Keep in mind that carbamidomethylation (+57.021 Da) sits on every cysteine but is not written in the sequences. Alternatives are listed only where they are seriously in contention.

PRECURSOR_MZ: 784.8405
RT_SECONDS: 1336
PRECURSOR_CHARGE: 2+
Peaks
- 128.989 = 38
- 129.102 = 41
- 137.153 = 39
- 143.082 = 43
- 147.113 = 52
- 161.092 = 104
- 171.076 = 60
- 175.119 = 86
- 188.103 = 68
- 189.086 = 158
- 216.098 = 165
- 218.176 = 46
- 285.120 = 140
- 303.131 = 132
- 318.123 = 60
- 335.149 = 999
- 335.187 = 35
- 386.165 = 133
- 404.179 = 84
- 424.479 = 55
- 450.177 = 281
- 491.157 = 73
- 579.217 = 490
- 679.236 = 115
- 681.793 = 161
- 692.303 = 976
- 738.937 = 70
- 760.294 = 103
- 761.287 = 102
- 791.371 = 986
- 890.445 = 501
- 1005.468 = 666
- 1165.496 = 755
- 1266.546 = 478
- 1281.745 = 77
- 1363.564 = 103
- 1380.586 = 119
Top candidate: TSNTCDVVLEDCR
Assignment confidence: 0.99
Formula: C60H101N19O26S2; Calculated monoisotopic mass: 1567.6607 Da; Precursor mass error: +3.7 ppm; Bonds covered: 11 of 12; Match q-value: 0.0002; From protein: Acyl-CoA dehydrogenase, C-terminal domain protein (ANACAC_01346, B0MCQ4); Residues: 204-216; Taxon: Anaerostipes caccae; Measured neutral mass: 1567.666 Da
Peak identities: {"a2+": 161.092, "b2-H2O+": 171.076, "y1+": 175.119, "NT-CO internal": 188.103, "b2+": 189.086, "NT internal": 216.098, "b3-H2O+": 285.120, "b3+": 303.131, "y2-NH3+": 318.123, "y2+": 335.149, "b4-H2O+": 386.165, "b4+": 404.179, "y3+": 450.177, "NTCD internal": 491.157, "y4+": 579.217, "b6+": 679.236, "y11-H2O++": 681.793, "y5+": 692.303, "b7-H2O+": 760.294, "y6+": 791.371, "y7+": 890.445, "y8+": 1005.468, "y9+": 1165.496, "y10+": 1266.546, "y11-NH3+": 1363.564, "y11+": 1380.586}

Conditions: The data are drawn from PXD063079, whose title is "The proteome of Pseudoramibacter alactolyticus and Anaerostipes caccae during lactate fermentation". Species in the dataset: Anaerostipes caccae and Pseudoramibacter alactolyticus. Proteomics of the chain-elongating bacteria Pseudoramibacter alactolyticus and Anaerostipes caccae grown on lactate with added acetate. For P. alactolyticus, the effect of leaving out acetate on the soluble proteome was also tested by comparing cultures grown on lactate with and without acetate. Conditions of this sample: material: cells; time: mid-exponential phase. Enzymatic digestion was performed using trypsin. Acquisition details: instrument Q Exactive, fragmentation HCD.